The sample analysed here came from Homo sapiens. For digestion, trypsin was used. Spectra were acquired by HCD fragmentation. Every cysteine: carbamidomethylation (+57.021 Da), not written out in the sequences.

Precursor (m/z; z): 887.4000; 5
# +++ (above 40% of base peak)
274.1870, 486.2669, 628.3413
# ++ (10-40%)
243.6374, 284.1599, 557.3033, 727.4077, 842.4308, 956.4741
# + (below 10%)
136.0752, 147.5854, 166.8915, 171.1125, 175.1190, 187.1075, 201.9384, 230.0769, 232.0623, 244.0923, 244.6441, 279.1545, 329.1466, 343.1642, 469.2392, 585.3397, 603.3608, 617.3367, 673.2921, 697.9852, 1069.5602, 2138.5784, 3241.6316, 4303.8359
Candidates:
#1 [Acetyl]-EGQGFVSEDEYLEISDIKRDQSGEYECSALNDVAAPDVR (0.60)
#2 anything else (0.40)
Measured neutral mass: 4431.964 Da
Fragment ions: 628.3413 y6, 274.1870 y2, 486.2669 y4, 557.3033 y5, 727.4077 y7, 243.6374 y4^2, 842.4308 y8, 956.4741 y9, 175.1190 y1, 469.2392 y4-17, 329.1466 a3, 230.0769 int. ND, 187.1075 int. VS, 1069.5602 y10, 244.0923 int. DQ, 279.1545 y5^2, 171.1125 int. VA, 136.0752 immonium Y